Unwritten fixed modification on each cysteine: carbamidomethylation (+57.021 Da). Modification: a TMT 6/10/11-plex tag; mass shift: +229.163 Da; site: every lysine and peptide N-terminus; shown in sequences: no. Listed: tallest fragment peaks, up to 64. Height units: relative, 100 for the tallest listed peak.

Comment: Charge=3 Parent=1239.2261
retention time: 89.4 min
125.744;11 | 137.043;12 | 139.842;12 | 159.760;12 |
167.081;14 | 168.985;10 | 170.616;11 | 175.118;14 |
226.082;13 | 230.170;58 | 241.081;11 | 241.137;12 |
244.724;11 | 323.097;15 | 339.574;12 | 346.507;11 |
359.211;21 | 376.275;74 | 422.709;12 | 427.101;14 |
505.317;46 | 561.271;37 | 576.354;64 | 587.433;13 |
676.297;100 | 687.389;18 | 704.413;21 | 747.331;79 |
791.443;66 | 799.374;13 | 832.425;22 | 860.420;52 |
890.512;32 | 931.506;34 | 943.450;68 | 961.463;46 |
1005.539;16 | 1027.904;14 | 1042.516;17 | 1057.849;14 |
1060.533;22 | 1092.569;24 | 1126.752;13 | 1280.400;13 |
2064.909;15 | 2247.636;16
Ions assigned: 230.17 [tag ion] | 359.21 [b(1)] | 376.28 [y(1)] | 505.32 [y(2)] | 561.27 [b(3)] | 576.35 [y(3)] | 676.30 [b(4)] | 687.39 [y(4)-NH3] | 704.41 [y(4)] | 747.33 [b(5)] | 791.44 [y(5)] | 832.43 [a(6)] | 860.42 [b(6)] | 890.51 [y(6)] | 943.45 [b(7)-H2O] | 961.46 [b(7)] | 1005.54 [y(7)] | 1042.52 [b(8)-H2O] | 1060.53 [b(8)] | 1092.57 [y(8)]
Best hit: ESDDALTVNEETSEENNQMEESDVSQAEK 0.99
Modified residues: only the fixed ones
Chemical formula: C143[13C]8H241N37[15N]2O67S
Theoretical neutral mass: 3714.6580 Da
Intensity explained: 72%
Cleavages seen: 15 of 28
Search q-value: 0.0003
From protein: Serine/threonine-protein phosphatase 4 regulatory subunit 2 (PPP4R2, Q9NY27)
Taxon: Homo sapiens
Observed mass: 3714.656 Da

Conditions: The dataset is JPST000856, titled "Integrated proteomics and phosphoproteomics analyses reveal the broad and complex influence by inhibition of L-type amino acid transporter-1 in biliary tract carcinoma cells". The sample was prepared from Homo sapiens. Experimental condition: strain: KKU-213; material: biliary tract cancer cells; extract: whole proteome. Proteins were subjected to digestion with trypsin. The peptides were measured on Q Exactive.